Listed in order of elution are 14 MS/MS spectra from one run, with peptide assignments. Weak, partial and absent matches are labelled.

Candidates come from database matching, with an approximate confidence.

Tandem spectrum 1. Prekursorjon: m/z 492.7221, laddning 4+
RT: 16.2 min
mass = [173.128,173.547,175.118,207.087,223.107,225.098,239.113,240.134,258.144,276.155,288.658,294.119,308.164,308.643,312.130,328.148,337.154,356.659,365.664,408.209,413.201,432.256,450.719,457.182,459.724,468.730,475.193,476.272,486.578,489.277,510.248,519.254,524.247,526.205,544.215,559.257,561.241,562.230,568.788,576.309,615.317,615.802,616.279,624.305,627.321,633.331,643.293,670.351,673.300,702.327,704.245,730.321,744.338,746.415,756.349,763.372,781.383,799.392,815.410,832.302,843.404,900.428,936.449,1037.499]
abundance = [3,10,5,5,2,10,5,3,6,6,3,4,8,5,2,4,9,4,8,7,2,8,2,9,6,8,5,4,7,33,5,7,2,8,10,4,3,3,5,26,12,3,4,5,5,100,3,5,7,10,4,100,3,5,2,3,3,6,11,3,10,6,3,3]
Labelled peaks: nothing assigned
Putative peptide: no confident match

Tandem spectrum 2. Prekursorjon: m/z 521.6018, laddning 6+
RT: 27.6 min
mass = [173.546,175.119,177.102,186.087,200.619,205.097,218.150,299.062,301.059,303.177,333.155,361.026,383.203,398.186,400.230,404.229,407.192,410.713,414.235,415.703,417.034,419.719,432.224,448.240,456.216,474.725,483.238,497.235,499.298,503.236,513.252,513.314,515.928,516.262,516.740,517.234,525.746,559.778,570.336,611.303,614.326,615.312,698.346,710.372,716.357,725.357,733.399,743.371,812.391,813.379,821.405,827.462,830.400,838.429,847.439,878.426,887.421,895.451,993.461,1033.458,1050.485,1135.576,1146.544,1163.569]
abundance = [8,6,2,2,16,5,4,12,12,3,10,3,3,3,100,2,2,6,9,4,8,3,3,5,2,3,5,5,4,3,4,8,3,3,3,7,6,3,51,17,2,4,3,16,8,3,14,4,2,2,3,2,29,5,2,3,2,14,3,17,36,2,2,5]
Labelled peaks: nothing assigned
Putative peptide: unassigned

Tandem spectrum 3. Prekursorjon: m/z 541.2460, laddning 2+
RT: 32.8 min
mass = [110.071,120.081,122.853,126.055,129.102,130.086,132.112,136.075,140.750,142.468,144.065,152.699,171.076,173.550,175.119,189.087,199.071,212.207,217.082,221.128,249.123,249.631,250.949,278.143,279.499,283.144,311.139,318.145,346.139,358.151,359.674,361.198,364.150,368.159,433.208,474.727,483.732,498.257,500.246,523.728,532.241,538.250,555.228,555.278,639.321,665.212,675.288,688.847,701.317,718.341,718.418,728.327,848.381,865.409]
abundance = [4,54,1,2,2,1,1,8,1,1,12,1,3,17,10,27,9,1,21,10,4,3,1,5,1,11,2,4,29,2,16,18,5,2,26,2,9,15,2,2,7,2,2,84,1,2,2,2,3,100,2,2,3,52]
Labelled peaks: 175.119 -> y1; 361.198 -> y2; 498.257 -> y3; 555.278 -> y4; 278.143 -> y4++; 718.341 -> y5; 359.674 -> y5++; 865.409 -> y6; 433.208 -> y6++; 483.732 -> y7++; 217.082 -> b2; 364.150 -> b3; 538.250 -> y4-NH3; 701.317 -> y5-NH3; 848.381 -> y6-NH3; 474.727 -> y7-H2O++; 199.071 -> b2-H2O; 346.139 -> b3-H2O; 189.087 -> a2; 532.241 -> p-H2O++; 221.128 -> internal-TF-CO; 249.123 -> internal-TF; 283.144 -> internal-FY-CO; 311.139 -> internal-FY; 358.151 -> internal-YGH; 368.159 -> internal-FYG; 110.071 -> Imm-H; 120.081 -> Imm-F; 136.075 -> Imm-Y
Putative peptide: DTFYGHWR
How sure: confident, 99%

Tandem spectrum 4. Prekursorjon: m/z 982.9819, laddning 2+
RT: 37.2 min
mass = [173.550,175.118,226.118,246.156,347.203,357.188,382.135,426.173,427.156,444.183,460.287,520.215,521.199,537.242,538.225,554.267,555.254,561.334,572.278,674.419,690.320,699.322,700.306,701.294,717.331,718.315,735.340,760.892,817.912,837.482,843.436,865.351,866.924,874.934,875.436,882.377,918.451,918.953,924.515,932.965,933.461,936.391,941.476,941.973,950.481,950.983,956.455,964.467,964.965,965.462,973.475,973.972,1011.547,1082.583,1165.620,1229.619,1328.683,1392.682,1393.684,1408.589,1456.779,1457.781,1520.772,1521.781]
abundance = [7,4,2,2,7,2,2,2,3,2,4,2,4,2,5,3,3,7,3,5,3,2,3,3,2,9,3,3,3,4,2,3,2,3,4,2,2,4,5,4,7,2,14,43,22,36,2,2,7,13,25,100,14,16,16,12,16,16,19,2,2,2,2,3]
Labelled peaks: 175.118 -> y1; 246.156 -> y2; 347.203 -> y3; 460.287 -> y4; 561.334 -> y5; 674.419 -> y6; 837.482 -> y7; 924.515 -> y8; 1011.547 -> y9; 1082.583 -> y10; 1229.619 -> y11; 1392.682 -> y12; 1520.772 -> y13; 760.892 -> y13++; 817.912 -> y14++; 874.934 -> y15++; 918.451 -> y16++; 444.183 -> b4; 572.278 -> b5; 735.340 -> b6; 882.377 -> b7; 1165.620 -> y11-CH4SO; 1328.683 -> y12-CH4SO; 1456.779 -> y13-CH4SO; 426.173 -> b4-H2O; 427.156 -> b4-NH3; 554.267 -> b5-H2O; 555.254 -> b5-NH3; 717.331 -> b6-H2O; 718.315 -> b6-NH3; 865.351 -> b7-NH3; 936.391 -> b8-NH3; 950.481 -> p-CH4SO++; 973.475 -> p-H2O++; 973.972 -> p-NH3++; 357.188 -> internal-NNK; 875.436 -> y15++ iso1; 918.953 -> y16++ iso1; 950.983 -> p-CH4SO++ iso1; 1393.684 -> y12 iso1; 1457.781 -> y13-CH4SO iso1; 1521.781 -> y13 iso1
Putative peptide: QSNNKYM[+15.9949]ASSYLTLTAR as its M+1 isotope
How sure: confident, 99%

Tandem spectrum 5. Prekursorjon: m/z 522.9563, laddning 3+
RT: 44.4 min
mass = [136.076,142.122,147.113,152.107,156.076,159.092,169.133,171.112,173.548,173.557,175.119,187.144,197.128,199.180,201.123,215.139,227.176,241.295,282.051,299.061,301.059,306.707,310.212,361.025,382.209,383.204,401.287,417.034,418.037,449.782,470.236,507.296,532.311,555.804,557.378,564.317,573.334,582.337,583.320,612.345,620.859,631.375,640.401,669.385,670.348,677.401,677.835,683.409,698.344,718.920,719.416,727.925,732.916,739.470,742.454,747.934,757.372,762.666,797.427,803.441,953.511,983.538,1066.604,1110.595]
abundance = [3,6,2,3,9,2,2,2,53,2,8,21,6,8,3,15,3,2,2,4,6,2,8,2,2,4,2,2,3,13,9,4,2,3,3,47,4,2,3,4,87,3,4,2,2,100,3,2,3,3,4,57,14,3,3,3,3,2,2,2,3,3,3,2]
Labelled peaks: 156.076 -> y1; 383.204 -> y4; 470.236 -> y5; 583.320 -> y6; 698.344 -> y7; 670.348 -> y13++; 227.176 -> b2; 640.401 -> b6; 739.470 -> b7; 983.538 -> b9; 169.133 -> b3-H2O++; 199.180 -> a2
Putative peptide: LLKEGVVEDLSGGIH as its M+1 isotope
How sure: probable, 90%

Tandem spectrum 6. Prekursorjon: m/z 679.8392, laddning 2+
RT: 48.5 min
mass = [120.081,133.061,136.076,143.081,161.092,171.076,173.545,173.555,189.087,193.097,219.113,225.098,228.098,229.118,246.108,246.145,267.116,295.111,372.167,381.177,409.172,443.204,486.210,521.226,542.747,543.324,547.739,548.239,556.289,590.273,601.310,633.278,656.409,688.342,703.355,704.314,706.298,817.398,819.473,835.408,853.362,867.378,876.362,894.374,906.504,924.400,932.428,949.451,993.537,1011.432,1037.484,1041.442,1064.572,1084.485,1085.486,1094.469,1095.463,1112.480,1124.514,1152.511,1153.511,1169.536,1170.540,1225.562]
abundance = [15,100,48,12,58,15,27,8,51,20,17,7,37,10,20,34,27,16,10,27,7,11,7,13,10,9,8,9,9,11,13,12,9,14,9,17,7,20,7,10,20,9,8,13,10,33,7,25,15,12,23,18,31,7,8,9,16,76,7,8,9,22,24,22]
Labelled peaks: 543.324 -> y5; 656.409 -> y6; 819.473 -> y7; 906.504 -> y8; 993.537 -> y9; 1064.572 -> y10; 295.111 -> b2; 267.116 -> a2; 136.076 -> Imm-Y
Putative peptide: YMASSYLT[-18.0106]LTAR
How sure: unlikely, 20%
Other candidates: YMASSYLTLT[-18.0106]AR - unlikely, 20%; anything else - possible, 60%
The site of the modification is ambiguous.

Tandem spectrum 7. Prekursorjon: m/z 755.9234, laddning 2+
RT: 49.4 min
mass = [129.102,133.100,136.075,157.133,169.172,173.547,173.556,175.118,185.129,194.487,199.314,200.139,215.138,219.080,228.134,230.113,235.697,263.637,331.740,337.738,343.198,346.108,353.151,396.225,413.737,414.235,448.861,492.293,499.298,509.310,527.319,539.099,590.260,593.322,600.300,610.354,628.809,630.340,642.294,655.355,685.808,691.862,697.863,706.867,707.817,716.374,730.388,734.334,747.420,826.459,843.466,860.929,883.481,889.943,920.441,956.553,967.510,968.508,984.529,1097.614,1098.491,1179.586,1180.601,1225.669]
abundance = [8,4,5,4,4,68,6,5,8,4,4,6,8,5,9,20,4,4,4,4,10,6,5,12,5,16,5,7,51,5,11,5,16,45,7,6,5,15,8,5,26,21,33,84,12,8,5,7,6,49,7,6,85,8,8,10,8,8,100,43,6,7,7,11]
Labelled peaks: 499.298 -> y4; 630.340 -> y5; 826.459 -> y7; 413.737 -> y7++; 883.481 -> y8; 984.529 -> y9; 1097.614 -> y10; 1225.669 -> y11; 185.129 -> b2; 414.235 -> b4; 527.319 -> b5; 967.510 -> y9-NH3; 655.355 -> y12-NH3++; 396.225 -> b4-H2O; 509.310 -> b5-H2O; 610.354 -> b6-H2O; 157.133 -> a2; 215.138 -> internal-LT; 230.113 -> internal-TQ; 343.198 -> internal-TQL; 968.508 -> y9-NH3 iso1
Putative peptide: LATQLTGPVMPIRN
How sure: confident, 99%

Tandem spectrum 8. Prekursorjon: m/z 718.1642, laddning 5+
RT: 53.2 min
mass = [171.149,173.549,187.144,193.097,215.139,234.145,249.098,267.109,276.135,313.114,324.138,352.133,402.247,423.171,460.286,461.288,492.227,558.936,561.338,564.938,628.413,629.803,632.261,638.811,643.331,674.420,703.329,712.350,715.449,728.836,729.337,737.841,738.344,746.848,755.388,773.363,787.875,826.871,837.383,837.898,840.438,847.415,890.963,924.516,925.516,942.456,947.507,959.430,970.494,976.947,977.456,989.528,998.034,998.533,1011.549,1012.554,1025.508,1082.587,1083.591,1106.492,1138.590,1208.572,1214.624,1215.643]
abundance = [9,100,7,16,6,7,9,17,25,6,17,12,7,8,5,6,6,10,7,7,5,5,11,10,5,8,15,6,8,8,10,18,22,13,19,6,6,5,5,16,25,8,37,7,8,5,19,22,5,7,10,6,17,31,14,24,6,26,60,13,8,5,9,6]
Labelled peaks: 234.145 -> y2; 1025.508 -> y9; 1138.590 -> y10; 840.438 -> y15++; 890.963 -> y16++; 947.507 -> y17++; 998.034 -> y18++; 267.109 -> b2; 638.811 -> b11++; 703.329 -> b12++; 746.848 -> b13++; 564.938 -> b15+++; 738.344 -> y6-NH3; 989.528 -> y18-NH3++; 249.098 -> b2-H2O; 942.456 -> b8-H2O; 629.803 -> b11-H2O++; 737.841 -> b13-H2O++; 787.875 -> b14-NH3++; 837.898 -> b15-H2O++; 423.171 -> internal-MQY; 998.533 -> y18++ iso1
Putative peptide: EHPNVHFVTSQESVTLTGLPHHLAQAMQYVSK as its M+1 isotope
How sure: probable, 90%

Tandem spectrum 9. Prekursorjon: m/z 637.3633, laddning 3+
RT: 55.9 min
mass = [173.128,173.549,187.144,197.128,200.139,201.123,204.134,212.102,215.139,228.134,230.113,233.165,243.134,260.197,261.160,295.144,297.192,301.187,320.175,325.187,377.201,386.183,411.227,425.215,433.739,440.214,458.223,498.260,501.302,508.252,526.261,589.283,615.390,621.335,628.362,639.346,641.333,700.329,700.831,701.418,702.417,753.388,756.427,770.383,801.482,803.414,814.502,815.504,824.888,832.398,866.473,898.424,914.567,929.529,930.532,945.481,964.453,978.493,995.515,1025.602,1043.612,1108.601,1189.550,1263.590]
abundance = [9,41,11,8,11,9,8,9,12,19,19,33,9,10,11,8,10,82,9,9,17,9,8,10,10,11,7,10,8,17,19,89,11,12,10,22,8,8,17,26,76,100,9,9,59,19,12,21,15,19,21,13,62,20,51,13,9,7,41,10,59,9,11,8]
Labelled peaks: 260.197 -> y2; 187.144 -> y3++; 702.417 -> y6; 801.482 -> y7; 914.567 -> y8; 1043.612 -> y9; 425.215 -> b4; 526.261 -> b5; 639.346 -> b6; 320.175 -> b6++; 753.388 -> b7; 377.201 -> b7++; 866.473 -> b8; 433.739 -> b8++; 995.515 -> b9; 498.260 -> b9++; 1108.601 -> b10; 1025.602 -> y9-H2O; 508.252 -> b5-H2O; 621.335 -> b6-H2O; 978.493 -> b9-NH3; 173.128 -> internal-SI-CO; 197.128 -> internal-TL-H2O; 200.139 -> internal-LN-CO; 201.123 -> internal-SI; 215.139 -> internal-TL; 228.134 -> internal-LN; 243.134 -> internal-IE
Putative peptide: HSISTLNIELVNNTILK as its M+1 isotope
How sure: confident, 99%

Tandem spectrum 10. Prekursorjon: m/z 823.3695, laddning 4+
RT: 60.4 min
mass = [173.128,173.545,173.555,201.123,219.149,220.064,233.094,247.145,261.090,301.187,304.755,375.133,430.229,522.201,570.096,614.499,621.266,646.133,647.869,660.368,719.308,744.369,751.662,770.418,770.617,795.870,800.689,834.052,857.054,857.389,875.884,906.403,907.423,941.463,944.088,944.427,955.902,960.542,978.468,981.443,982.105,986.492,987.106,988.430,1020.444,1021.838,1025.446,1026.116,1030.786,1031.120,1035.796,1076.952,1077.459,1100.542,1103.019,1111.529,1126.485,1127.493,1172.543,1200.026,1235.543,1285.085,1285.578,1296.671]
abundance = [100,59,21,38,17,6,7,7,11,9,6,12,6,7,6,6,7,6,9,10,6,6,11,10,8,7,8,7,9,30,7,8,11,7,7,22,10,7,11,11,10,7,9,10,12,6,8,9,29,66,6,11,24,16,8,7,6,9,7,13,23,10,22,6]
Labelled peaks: 301.187 -> y3; 430.229 -> y4; 978.468 -> y9; 1076.952 -> y19++; 1126.485 -> y20++; 1200.026 -> y21++; 1235.543 -> y22++; 1285.085 -> y23++; 857.054 -> y23+++; 944.088 -> y25+++; 987.106 -> y26+++; 1030.786 -> y27+++; 201.123 -> b2; 173.128 -> a2; 375.133 -> internal-MEN; 522.201 -> internal-MENF; 944.427 -> y25+++ iso1; 1031.120 -> y27+++ iso1; 1077.459 -> y19++ iso1; 1285.578 -> y23++ iso1
Putative peptide: TVMENFVAFVD[-18.0106]KC[+57.0215]C[+57.0215]AADDKEAC[+57.0215]FAVEGPK
How sure: unlikely, 10%
Other candidates: TVMENFVAFVDKC[+57.0215]C[+57.0215]AADD[-18.0106]KEAC[+57.0215]FAVEGPK - unlikely, 10%; TVMENFVAFVDKC[+57.0215]C[+57.0215]AAD[-18.0106]DKEAC[+57.0215]FAVEGPK - unlikely, 10%; TVMENFVAFVDKC[+57.0215]C[+57.0215]AADDKE[-18.0106]AC[+57.0215]FAVEGPK - unlikely, 5%; anything else - likely, 65%
The site of the modification is ambiguous.

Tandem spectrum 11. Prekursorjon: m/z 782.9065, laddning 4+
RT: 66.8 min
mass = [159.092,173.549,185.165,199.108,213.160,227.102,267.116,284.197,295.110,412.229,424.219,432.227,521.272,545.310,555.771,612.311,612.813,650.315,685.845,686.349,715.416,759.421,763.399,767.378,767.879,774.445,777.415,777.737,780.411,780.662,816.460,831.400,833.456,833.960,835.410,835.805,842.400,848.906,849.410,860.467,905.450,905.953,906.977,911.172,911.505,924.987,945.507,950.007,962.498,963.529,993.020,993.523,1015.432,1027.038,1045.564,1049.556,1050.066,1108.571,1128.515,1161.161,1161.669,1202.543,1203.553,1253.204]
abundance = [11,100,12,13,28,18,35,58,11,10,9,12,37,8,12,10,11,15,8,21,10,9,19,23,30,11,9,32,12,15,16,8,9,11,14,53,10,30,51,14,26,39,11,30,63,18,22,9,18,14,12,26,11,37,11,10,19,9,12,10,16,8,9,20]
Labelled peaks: 412.229 -> y3; 842.400 -> y7; 1202.543 -> y10; 833.456 -> b14++; 963.529 -> b16++; 833.960 -> b14++ iso1; 1203.553 -> y10 iso1
Putative peptide: KAFLTEDKTELYLLFISC[+57.0215]LEDSVHQK as its M+1 isotope
How sure: unlikely, 35%
Other candidates: anything else - likely, 65%

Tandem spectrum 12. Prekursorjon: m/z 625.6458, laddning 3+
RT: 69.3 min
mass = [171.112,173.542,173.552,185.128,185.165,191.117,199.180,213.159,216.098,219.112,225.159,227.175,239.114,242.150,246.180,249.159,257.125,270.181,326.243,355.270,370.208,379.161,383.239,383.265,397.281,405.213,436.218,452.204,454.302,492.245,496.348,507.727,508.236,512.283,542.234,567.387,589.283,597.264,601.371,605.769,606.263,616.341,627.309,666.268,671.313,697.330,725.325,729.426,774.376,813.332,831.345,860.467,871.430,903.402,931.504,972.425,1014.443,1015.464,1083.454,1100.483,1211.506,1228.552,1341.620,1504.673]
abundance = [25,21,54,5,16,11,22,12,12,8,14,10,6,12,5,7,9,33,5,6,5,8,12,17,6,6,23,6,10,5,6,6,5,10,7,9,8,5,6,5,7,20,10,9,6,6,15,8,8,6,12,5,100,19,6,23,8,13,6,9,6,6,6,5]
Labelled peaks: 616.341 -> y6; 729.426 -> y7; 860.467 -> y8; 931.504 -> y9; 831.345 -> b7; 1015.464 -> b9; 508.236 -> b9++; 666.268 -> b6-H2O; 813.332 -> b7-H2O
Putative peptide: [+57.0215]-HGMEATFLAMLGLQGNK
How sure: unlikely, 20%
Other candidates: H[+57.0215]GMEATFLAMLGLQGNK - unlikely, 10%; anything else - likely, 70%
The site of the modification is ambiguous.

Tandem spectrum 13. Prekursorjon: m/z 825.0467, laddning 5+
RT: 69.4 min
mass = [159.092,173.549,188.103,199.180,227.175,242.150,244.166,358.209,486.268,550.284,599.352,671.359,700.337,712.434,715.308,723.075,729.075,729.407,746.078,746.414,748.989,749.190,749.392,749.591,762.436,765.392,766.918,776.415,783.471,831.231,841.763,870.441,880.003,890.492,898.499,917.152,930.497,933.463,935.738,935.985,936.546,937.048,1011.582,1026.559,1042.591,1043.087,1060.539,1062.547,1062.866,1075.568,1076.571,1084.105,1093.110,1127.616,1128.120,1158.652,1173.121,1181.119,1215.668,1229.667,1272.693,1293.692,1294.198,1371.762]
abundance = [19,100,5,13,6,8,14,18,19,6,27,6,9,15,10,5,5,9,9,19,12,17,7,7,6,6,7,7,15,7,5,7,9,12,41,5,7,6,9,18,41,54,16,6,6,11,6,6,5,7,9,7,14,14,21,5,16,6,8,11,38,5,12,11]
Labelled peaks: 244.166 -> y2; 358.209 -> y3; 486.268 -> y4; 599.352 -> y5; 712.434 -> y6; 783.471 -> y7; 898.499 -> y8; 1011.582 -> y9; 1158.652 -> y10; 1215.668 -> y11; 1272.693 -> y12; 1371.762 -> y13; 227.175 -> b2; 880.003 -> b16++; 936.546 -> b17++; 1042.591 -> b19++; 1093.110 -> b20++; 729.075 -> b20+++; 1173.121 -> b21++; 1229.667 -> b22++; 1293.692 -> b23++; 917.152 -> b24+++; 1084.105 -> b20-H2O++; 199.180 -> a2; 242.150 -> internal-IQ; 715.308 -> internal-PDTC[+57.0215]IQ; 729.407 -> b20+++ iso1; 937.048 -> b17++ iso1; 1043.087 -> b19++ iso1; 1294.198 -> b23++ iso1
Putative peptide: LIPHQVVTHLLALHADIPDTC[+57.0215]IQYVGGFLDALIQNPK as its M+1 isotope
How sure: confident, 99%

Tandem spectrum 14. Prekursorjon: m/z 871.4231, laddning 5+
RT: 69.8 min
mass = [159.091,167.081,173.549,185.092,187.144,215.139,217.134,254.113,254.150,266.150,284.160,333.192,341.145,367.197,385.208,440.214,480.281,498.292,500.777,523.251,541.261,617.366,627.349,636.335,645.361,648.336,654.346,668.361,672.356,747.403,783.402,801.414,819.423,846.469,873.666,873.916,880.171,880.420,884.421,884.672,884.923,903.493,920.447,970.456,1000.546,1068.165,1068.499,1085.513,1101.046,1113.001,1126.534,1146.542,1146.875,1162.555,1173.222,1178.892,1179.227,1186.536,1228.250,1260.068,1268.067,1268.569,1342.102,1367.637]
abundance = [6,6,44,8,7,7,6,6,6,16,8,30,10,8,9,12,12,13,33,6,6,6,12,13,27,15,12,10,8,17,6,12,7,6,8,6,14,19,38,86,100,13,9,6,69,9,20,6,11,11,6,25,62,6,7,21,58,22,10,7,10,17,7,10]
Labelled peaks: 333.192 -> y2; 648.336 -> y5; 747.403 -> y6; 846.469 -> y7; 903.493 -> y8; 1000.546 -> y9; 500.777 -> y9++; 1146.542 -> y30+++; 1178.892 -> y31+++; 672.356 -> b7; 819.423 -> b8; 254.113 -> b3-H2O; 341.145 -> b4-H2O; 440.214 -> b5-H2O; 541.261 -> b6-H2O; 654.346 -> b7-H2O; 801.414 -> b8-H2O; 254.150 -> internal-PGV; 266.150 -> internal-PSV-H2O; 284.160 -> internal-PSV; 385.208 -> internal-PSVT; 498.292 -> internal-PSVTL; 645.361 -> internal-PSVTLF; 159.091 -> Imm-W; 1146.875 -> y30+++ iso1; 1179.227 -> y31+++ iso1
Putative peptide: SSPSVTLFPPSSEELETNKATLVC[+57.0215]TITDFYPGVVTVDWK + a calcium ion in place of two protons (+37.947 Da) (site open)
How sure: possible, 40%
Other candidates: anything else - possible, 60%

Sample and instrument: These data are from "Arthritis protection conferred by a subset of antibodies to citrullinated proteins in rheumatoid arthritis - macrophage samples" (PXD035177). This sample is of Mus musculus origin. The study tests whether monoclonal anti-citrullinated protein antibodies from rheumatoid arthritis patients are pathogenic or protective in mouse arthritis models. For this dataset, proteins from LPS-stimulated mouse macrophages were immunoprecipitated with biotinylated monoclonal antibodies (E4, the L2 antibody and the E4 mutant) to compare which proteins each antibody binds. LPS-stimulated macrophage membrane/cytosolic protein extract immunoprecipitated with biotinylated antibodies on streptavidin beads; DTT/iodoacetamide, trypsin digestion, C18 desalting; nanoLC C18 50 cm, 80 min gradient, Orbitrap Fusion Lumos. The sample: material: macrophage protein extract; treatment: LPS stimulation overnight; dose: 500 ng/ml LPS; extract: immunoprecipitation with biotinylated monoclonal antibody. The proteins had been digested by trypsin. Peptides were fragmented with HCD and the spectra were recorded on Orbitrap Fusion Lumos.